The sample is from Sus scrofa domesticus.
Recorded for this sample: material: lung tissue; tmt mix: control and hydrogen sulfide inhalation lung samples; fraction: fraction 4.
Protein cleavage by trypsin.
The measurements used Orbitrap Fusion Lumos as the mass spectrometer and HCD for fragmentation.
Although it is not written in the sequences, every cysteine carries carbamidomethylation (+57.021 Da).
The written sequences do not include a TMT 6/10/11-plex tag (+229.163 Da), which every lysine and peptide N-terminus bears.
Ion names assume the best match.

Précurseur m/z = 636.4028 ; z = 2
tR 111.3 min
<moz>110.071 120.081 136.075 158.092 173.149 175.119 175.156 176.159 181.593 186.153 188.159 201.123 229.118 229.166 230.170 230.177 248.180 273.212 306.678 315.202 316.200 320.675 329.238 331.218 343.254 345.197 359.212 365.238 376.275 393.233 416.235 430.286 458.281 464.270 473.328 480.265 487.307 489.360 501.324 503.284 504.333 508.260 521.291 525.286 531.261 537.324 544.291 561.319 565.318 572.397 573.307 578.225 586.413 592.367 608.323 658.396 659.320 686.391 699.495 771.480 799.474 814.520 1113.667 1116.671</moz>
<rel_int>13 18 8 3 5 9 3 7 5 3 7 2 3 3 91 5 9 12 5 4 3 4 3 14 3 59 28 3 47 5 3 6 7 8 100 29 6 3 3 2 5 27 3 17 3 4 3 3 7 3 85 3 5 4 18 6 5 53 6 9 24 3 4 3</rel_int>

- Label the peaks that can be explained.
  y1 (376.275); y2 (473.328); y3 (586.413); y4 (699.495); y5 (814.520); b1 (359.212); b2 (458.281); b3 (573.307); b4 (686.391); b5 (799.474); a1 (331.218); a2 (430.286); a4 (658.396); a5 (771.480); internal-DL-CO (201.123); internal-DL (229.118); cleaved tag (230.170)

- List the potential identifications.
  EVDLIPK
Confidence: secure
Close rivals: none